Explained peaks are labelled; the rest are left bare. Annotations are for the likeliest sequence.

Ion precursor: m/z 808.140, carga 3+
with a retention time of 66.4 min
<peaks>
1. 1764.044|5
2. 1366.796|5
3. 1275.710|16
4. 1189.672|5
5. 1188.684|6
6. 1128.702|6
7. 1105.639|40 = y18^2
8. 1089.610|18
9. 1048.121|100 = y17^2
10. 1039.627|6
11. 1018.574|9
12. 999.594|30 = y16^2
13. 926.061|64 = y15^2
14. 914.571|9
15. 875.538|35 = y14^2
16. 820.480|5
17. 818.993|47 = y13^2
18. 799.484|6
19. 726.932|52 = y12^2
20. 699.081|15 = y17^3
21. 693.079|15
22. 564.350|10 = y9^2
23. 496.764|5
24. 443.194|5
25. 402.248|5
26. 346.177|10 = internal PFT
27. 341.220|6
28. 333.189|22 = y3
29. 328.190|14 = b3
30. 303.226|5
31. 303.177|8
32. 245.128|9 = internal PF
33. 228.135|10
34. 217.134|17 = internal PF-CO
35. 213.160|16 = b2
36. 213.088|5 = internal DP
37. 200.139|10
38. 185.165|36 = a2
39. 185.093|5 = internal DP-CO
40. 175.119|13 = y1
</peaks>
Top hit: VLDPFTIK[Propionyl]PLDRK[Propionyl]LILDSAR 90%
Modifications: propionylation on K8 and propionylation on K13 | Share of listed intensity explained: 77% | From protein: Transketolase (TKT, P29401) | Protein positions: 531-550 | Protein's organism: Homo sapiens | Residues whose order the peaks leave open: V1-L2, P9-D11, R12-D17, S18-A19

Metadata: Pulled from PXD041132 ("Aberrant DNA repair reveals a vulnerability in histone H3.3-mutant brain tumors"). Material from Homo sapiens was analysed. Sample details: strain: U2OS; material: cells (histone gel bands from total extract). The sample was digested using trypsin. Recorded with HCD fragmentation (instrument: Q Exactive HF).